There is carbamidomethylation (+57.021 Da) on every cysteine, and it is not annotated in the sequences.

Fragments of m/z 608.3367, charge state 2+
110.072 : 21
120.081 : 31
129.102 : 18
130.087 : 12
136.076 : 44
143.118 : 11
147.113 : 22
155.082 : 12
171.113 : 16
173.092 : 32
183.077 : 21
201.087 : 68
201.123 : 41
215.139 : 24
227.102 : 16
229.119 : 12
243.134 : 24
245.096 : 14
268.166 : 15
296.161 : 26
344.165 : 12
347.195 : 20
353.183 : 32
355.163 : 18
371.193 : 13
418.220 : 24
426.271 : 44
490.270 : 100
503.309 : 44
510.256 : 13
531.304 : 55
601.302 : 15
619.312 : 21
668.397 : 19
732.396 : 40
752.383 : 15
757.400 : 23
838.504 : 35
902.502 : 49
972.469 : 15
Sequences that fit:
1. EAIGLLEPM[+15.9949]VK	99%
Elemental formula: C54H94N12O17S; Error: +0.6 ppm; Matched intensity: 63%; Residues whose order the peaks leave open: E1-A2, P8-V10
Ion assignments: 147.113 -> y1; 490.270 -> y4; 619.312 -> y5; 732.396 -> y6; 902.502 -> y8; 201.087 -> b2; 371.193 -> b4; 129.102 -> y1-H2O; 130.087 -> y1-NH3; 426.271 -> y4-CH4SO; 601.302 -> y5-H2O; 668.397 -> y6-CH4SO; 838.504 -> y8-CH4SO; 183.077 -> b2-H2O; 296.161 -> b3-H2O; 353.183 -> b4-H2O; 173.092 -> a2; 143.118 -> internal IG-CO; 171.113 -> internal IG; 215.139 -> internal LE-CO; 227.102 -> internal EP; 243.134 -> internal LE; 245.096 -> internal PM[+15.9949]; 344.165 -> internal PM[+15.9949]V

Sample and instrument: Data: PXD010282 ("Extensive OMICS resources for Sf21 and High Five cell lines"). Organisms in this study: Spodoptera frugiperda and Trichoplusia ni. Proteins were proteolysed with trypsin. Processing: isotope clusters collapsed and converted to charge 1; other peaks left as measured.